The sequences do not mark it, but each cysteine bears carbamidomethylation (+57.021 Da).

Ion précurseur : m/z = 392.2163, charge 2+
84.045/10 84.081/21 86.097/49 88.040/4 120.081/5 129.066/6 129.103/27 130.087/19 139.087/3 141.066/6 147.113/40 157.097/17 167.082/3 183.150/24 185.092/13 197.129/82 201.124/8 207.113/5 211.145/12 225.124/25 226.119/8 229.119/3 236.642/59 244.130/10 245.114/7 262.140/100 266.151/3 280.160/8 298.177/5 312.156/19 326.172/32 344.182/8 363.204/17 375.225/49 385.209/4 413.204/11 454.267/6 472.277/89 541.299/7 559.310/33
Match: [Glu->pyro-Glu]-ELSPLDK
Match confidence: confident
PTMs: cyclisation to pyroglutamate on the N-terminus | Precursor mass error: +0.8 ppm | Cleavages seen: 5 of 6
Annotation: 147.113 y1 +K; 262.140 y2 +D; 375.225 y3 +L; 472.277 y4 +P; 236.642 y4²⁺; 559.310 y5 +S; 280.160 y5²⁺; 225.124 b2 +[Glu->pyro-Glu]-EL; 312.156 b3 +S; 129.103 y1-H2O; 130.087 y1-NH3; 244.130 y2-H2O; 245.114 y2-NH3; 454.267 y4-H2O; 541.299 y5-H2O; 207.113 b2-H2O; 84.045 a1; 197.129 a2; 157.097 internal SP-CO; 167.082 internal SP-H2O; 183.150 internal PL-CO; 185.092 internal SP; 201.124 internal LS; 211.145 internal PL; 229.119 internal LD; 298.177 internal LSP; 326.172 internal PLD; 413.204 internal SPLD; 84.081 immonium K-NH3; 86.097 immonium L/I; 88.040 immonium D

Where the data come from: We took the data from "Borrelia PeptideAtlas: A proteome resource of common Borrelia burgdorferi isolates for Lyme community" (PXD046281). Sample origin: Borreliella burgdorferi. The sample: run type: fraction series; strain: B31-5A4; extract: total proteome, high pH reversed-phase fractionation; fraction: fraction 6.